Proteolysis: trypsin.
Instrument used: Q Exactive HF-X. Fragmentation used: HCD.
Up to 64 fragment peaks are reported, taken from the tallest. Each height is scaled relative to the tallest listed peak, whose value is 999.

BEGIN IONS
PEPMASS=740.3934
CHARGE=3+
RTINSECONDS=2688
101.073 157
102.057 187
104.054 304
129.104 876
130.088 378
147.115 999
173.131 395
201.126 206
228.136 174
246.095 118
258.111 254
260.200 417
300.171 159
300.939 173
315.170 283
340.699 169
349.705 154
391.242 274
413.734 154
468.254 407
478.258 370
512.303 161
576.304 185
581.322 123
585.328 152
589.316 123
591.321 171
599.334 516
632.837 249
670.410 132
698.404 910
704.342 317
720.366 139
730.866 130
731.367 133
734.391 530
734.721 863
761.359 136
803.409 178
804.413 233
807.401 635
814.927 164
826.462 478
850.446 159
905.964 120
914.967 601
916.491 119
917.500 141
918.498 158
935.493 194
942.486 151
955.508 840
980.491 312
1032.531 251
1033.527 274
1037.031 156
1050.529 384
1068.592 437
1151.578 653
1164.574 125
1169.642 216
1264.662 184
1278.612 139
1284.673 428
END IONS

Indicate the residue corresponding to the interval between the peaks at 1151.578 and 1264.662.
The observed gap, 113.084, agrees with the residue mass of leucine or isoleucine (L/I), 113.084.

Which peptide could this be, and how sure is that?
RAGINSVQELTDKSEAEMIK
How sure: 99%
Other contenders: none

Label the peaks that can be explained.
m/z 147.115: y1
m/z 260.200: y2
m/z 391.242: y3
m/z 591.321: y5
m/z 720.366: y6
m/z 807.401: y7
m/z 935.493: y8
m/z 468.254: y8^2
m/z 1050.529: y9
m/z 1151.578: y10
m/z 1264.662: y11
m/z 632.837: y11^2
m/z 512.303: b5
m/z 599.334: b6
m/z 300.171: b6^2
m/z 698.404: b7
m/z 349.705: b7^2
m/z 826.462: b8
m/z 413.734: b8^2
m/z 955.508: b9
m/z 478.258: b9^2
m/z 1068.592: b10
m/z 1169.642: b11
m/z 585.328: b11^2
m/z 1284.673: b12
m/z 814.927: b15^2
m/z 850.446: b16^2
m/z 914.967: b17^2
m/z 980.491: b18^2
m/z 1037.031: b19^2
m/z 129.104: y1-H2O
m/z 130.088: y1-NH3
m/z 581.322: b6-H2O
m/z 340.699: b7-H2O^2
m/z 905.964: b17-H2O^2
m/z 670.410: a7
m/z 734.391: parent-H2O^3
m/z 734.721: parent-NH3^3
m/z 228.136: IN internal
m/z 258.111: QE internal
m/z 101.073: imm. Q
m/z 102.057: imm. E
m/z 104.054: imm. M
Further peaks fit a co-eluting peptide: SINMDLVDSQQAR/2 at m/z 738.87, with b2 201.126, b3 315.170, y5 589.316, y6 704.342, y7 803.409, y8 916.491